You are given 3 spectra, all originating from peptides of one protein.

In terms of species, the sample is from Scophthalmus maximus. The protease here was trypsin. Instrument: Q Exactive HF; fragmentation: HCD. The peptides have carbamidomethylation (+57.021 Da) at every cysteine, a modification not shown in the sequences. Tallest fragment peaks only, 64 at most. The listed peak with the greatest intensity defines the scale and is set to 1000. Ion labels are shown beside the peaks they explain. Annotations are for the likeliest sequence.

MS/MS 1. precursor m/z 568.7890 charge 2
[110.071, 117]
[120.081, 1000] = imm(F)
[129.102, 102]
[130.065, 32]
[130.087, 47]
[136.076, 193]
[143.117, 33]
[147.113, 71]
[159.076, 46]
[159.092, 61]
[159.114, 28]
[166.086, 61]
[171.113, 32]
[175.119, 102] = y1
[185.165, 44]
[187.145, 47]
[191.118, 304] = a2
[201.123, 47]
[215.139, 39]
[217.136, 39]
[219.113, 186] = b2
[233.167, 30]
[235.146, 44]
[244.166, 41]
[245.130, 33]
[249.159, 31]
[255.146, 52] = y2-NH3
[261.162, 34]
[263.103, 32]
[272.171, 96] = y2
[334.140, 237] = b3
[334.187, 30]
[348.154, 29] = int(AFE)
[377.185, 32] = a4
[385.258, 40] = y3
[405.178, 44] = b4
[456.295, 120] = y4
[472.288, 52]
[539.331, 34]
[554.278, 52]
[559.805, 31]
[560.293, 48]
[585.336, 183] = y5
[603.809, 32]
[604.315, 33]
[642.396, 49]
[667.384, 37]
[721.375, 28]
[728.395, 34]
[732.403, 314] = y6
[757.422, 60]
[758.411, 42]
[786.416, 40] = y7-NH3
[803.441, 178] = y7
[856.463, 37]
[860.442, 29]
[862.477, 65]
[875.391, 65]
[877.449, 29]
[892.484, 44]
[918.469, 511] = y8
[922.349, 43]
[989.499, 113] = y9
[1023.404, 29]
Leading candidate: FADAFEALPR
Chance of being right: 0.99

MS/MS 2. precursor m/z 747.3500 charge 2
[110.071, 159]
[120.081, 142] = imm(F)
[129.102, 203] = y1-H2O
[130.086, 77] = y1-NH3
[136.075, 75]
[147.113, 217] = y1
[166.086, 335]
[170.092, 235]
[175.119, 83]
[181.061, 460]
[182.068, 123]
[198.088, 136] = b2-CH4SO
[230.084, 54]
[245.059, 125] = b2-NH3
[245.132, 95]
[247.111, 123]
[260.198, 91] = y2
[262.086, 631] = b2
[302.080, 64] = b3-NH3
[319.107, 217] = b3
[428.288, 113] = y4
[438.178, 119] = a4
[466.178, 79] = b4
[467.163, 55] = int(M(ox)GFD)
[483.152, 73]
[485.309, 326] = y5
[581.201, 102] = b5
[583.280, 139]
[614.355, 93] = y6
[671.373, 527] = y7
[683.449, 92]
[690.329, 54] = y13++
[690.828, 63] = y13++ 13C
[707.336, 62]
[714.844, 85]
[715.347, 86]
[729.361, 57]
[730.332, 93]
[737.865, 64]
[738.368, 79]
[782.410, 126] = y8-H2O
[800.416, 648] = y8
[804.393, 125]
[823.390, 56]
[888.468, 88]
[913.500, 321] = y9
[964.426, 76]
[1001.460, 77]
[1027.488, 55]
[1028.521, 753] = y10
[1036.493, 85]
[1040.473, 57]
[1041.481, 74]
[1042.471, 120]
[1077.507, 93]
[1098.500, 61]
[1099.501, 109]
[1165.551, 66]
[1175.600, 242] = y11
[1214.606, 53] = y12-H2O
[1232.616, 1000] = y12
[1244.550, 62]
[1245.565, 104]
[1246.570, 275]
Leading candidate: NM(ox)GFDIEGEGPALK
Chance of being right: 0.99

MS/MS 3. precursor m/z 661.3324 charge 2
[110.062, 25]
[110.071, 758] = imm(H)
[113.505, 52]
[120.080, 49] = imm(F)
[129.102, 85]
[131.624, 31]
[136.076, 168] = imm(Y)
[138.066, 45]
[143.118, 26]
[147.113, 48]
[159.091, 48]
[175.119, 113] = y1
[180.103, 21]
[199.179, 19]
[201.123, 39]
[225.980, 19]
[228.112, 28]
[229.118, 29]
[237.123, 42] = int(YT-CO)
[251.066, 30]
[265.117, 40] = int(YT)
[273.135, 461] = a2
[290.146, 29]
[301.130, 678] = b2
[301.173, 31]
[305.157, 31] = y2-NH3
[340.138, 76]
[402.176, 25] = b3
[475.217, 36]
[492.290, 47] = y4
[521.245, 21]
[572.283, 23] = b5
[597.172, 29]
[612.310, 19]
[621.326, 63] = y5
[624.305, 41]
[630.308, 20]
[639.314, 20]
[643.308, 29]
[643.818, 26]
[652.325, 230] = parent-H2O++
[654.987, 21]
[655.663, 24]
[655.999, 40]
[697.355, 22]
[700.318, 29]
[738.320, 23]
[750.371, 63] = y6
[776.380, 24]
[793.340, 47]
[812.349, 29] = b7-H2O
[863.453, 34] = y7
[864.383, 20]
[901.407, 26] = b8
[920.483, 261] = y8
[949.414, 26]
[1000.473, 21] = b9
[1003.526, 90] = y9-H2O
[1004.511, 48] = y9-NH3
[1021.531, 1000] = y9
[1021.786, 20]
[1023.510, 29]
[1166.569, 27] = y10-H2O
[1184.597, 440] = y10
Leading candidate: HYTGLEEAVFR
Chance of being right: 0.99

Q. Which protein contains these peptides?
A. T-complex protein 1 subunit theta (LOC118301188, A0A8D3C826).

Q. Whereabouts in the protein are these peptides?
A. HYTGLEEAVFR (21-31), FADAFEALPR (441-450), NMGFDIEGEGPALK (477-490).

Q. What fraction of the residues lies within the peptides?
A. The covered part amounts to 35 of 602 residues (6%).